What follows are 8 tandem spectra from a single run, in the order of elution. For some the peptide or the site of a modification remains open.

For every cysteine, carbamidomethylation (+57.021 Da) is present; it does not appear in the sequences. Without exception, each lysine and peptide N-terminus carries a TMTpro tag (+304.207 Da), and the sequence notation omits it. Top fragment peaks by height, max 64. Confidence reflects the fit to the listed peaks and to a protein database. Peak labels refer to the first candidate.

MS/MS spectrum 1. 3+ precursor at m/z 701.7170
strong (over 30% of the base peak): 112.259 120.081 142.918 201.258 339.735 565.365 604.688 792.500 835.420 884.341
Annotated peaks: {"imm F": 120.081, "b(2)+": 565.365, "b(5)+": 792.500, "y(7)+": 835.420}
Putative peptide: LFIGGLSFETTEESLR, probability 60%

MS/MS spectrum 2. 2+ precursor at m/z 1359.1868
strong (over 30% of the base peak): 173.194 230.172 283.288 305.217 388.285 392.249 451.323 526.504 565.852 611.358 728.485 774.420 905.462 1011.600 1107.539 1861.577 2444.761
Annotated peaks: {"tag ion": 305.217, "b(1)+": 392.249, "y(1)+": 451.323, "y(2)+": 611.358, "y(3)+": 774.420, "y(4)+": 905.462, "y(6)+": 1107.539}
Putative peptide: SENKNEGQDAMMYCK, probability 90%

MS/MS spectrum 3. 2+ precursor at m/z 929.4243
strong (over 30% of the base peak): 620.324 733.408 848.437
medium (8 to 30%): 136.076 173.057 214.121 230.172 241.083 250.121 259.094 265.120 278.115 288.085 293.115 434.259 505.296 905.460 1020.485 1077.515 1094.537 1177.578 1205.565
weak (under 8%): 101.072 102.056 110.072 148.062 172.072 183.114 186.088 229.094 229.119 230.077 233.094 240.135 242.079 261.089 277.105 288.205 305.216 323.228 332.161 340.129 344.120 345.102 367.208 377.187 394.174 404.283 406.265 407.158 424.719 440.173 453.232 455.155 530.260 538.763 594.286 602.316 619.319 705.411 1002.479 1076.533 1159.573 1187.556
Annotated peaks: {"imm E": 102.056, "y(2)+": 288.205, "tag ion": 305.216, "y(6)++": 367.208, "a(1)+": 406.265, "b(1)+": 434.259, "y(5)-H2O+": 602.316, "y(5)+": 620.324, "y(6)+": 733.408}
Putative peptide: EPGCGCCLTCALR, probability 80%

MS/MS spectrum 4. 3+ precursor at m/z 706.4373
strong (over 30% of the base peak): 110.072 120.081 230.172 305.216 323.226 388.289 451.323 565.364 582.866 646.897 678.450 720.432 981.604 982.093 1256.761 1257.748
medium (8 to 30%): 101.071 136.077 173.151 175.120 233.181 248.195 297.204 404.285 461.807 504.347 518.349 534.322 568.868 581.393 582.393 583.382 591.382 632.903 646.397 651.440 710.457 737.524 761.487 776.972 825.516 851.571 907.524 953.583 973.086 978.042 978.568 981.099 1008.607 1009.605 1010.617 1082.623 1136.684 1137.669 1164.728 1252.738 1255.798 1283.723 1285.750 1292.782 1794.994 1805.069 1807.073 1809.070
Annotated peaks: {"imm Q": 101.071, "imm F": 120.081, "tag ion": 305.216, "y(1)+": 451.323, "b(3)++": 461.807, "b(4)++": 518.349, "y(2)+": 565.364, "b(5)++": 582.866, "b(6)++": 646.897, "y(3)+": 678.450, "b(7)++": 720.432, "b(1)+": 737.524, "b(8)++": 776.972, "y(4)+": 825.516, "y(5)+": 953.583, "y(6)+": 1082.623, "b(5)+": 1164.728, "y(8)+": 1252.738, "b(6)+": 1292.782}
Putative peptide: KQGLEQFINK, probability 99%

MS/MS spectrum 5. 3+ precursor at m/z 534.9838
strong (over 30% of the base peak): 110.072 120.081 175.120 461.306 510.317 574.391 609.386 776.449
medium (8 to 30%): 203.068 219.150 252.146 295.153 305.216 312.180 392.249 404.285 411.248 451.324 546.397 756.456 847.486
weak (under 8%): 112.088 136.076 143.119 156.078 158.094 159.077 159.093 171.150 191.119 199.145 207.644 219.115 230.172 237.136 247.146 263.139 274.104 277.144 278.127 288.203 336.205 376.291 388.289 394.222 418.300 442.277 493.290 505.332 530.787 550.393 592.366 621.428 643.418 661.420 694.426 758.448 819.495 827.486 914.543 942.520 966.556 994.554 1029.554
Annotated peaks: {"imm H": 110.072, "imm R-NH3": 112.088, "imm F": 120.081, "y(1)-NH3+": 158.094, "VV-CO internal": 171.150, "y(1)+": 175.120, "AF-CO internal": 191.119, "VV internal": 199.145, "SD internal": 203.068, "AF internal": 219.115, "VH internal": 237.136, "y(4)-NH3++": 247.146, "SDA internal": 274.104, "y(2)-NH3+": 295.153, "tag ion": 305.216, "y(2)+": 312.180, "VVH internal": 336.205, "a(1)+": 376.291, "y(3)-NH3+": 394.222, "b(1)+": 404.285, "y(3)+": 411.248, "b(2)+": 461.306, "y(4)-NH3+": 493.290, "y(4)+": 510.317, "a(3)+": 546.397, "b(3)+": 574.391, "y(5)+": 609.386, "b(4)-H2O+": 643.418, "b(4)+": 661.420, "y(6)+": 756.456, "b(5)+": 776.449, "a(6)+": 819.495, "y(7)+": 827.486, "b(6)+": 847.486, "y(8)+": 942.520, "a(7)+": 966.556, "b(7)+": 994.554, "y(9)+": 1029.554}
Putative peptide: VGLSDAFVVVHR, probability 99%

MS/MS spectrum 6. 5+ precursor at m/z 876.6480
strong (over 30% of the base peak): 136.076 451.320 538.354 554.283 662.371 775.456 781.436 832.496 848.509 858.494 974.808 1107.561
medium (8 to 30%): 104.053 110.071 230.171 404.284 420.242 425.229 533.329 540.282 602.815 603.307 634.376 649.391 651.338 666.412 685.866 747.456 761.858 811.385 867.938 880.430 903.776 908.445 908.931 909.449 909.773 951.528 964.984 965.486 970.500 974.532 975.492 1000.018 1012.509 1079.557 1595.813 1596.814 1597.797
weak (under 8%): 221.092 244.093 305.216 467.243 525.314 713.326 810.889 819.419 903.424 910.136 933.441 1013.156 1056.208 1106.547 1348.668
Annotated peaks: {"imm M": 104.053, "imm H": 110.071, "imm Y": 136.076, "tag ion": 305.216, "y(1)+": 451.320, "y(2)+": 538.354, "b(7)++": 554.283, "b(8)++": 602.815, "y(3)-NH3+": 649.391, "b(9)++": 651.338, "y(3)+": 666.412, "y(4)+": 781.436, "b(22)+++": 880.430, "b(23)+++": 909.449, "b(6)+": 970.500, "b(25)+++": 974.808, "b(16)++": 1000.018, "b(26)+++": 1012.509, "a(7)+": 1079.557, "b(7)+": 1107.561}
Putative peptide: YGPQYGHPPPPPPPPDYGPHADSPVLMVYGLDQSK, probability 90%

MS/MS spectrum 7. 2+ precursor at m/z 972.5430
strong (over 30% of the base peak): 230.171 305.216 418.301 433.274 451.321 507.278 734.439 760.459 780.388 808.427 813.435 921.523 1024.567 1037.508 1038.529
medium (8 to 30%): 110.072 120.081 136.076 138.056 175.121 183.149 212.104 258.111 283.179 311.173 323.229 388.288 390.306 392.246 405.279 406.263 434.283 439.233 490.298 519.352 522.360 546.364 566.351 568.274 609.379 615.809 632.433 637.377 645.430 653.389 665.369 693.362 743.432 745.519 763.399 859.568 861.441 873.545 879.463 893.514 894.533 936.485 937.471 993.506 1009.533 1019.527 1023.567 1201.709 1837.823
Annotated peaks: {"imm F": 120.081, "tag ion": 305.216, "a(1)+": 405.279, "b(1)+": 433.274, "y(1)+": 451.321, "b(2)+": 490.298, "y(2)+": 522.360, "a(3)+": 609.379, "y(3)+": 653.389, "b(5)+": 808.427, "y(4)+": 813.435, "a(6)+": 893.514, "b(6)+": 921.523, "y(6)+": 1023.567}
Putative peptide: QGFGNLPICMAK, probability 99%

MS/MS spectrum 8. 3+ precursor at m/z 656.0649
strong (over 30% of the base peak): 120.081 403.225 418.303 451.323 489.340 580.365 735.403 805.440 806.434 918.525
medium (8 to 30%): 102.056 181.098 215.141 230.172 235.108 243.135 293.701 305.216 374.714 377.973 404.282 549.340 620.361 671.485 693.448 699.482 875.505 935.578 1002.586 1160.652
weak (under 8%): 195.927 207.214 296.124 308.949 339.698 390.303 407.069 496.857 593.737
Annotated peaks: {"imm E": 102.056, "tag ion": 305.216, "b(1)+": 404.282, "y(1)+": 451.323, "y(2)+": 580.365, "b(3)+": 620.361, "y(3)+": 693.448, "b(5)+": 805.440, "b(6)+": 918.525, "y(5)+": 935.578, "b(8)+": 1160.652}
Putative peptide: VSEQGLIEILEK, probability 99%

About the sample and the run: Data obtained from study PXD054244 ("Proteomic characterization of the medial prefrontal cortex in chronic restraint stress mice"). Sample species: Mus musculus. The sample: material: medial prefrontal cortex. Proteolytic enzyme: trypsin. Spectrometer: Orbitrap Fusion Lumos.